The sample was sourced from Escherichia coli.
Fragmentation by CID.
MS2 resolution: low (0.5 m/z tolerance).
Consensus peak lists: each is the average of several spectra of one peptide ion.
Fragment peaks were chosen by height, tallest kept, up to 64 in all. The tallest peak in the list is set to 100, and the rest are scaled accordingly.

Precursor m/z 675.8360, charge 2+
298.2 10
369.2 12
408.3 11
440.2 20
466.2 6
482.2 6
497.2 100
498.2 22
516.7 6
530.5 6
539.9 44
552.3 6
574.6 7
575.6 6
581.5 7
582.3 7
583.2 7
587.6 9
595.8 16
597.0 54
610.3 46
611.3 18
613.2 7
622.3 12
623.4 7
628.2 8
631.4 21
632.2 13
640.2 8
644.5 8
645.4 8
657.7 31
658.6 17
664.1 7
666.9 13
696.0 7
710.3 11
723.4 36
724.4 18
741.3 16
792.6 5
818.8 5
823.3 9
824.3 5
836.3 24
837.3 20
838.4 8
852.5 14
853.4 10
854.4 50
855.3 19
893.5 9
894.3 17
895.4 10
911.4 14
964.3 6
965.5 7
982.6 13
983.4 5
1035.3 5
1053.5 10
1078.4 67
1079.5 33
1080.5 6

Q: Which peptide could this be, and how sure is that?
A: GTNPEELIGAAHAA (confidence 99%)

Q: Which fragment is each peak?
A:
| m/z | ion |
|---|---|
| 298.2 | y3 |
| 369.2 | y4 |
| 440.2 | y5 |
| 482.2 | b5-NH3 |
| 497.2 | y6 |
| 498.2 | y6 isotope |
| 539.9 | y11++ |
| 595.8 | b12++ |
| 597.0 | y12++ |
| 610.3 | y7 |
| 628.2 | b6 |
| 631.4 | b13++ |
| 666.9 | precursor-H2O++ |
| 723.4 | y8 |
| 724.4 | y8 isotope |
| 741.3 | b7 |
| 836.3 | b8-H2O |
| 852.5 | y9 |
| 853.4 | y9 isotope |
| 854.4 | b8 |
| 855.3 | b8 isotope |
| 893.5 | b9-H2O |
| 894.3 | b9-NH3 |
| 895.4 | b9-NH3 isotope |
| 911.4 | b9 |
| 965.5 | b10-NH3 |
| 982.6 | b10 |
| 983.4 | b10 isotope |
| 1053.5 | b11 |
| 1078.4 | y11 |
| 1079.5 | y11 isotope |

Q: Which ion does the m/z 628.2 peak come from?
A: Assignment for m/z 628.2: b6, i.e. the first 6 residues (GTNPEE), charge 1+.

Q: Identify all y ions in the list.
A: y3, y4, y5, y6, y7, y8, y9, y11 and y12.

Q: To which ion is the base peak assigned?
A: The ion y6 gives the peak at m/z 497.2; it corresponds to the last 6 residues (GAAHAA), charge 1+.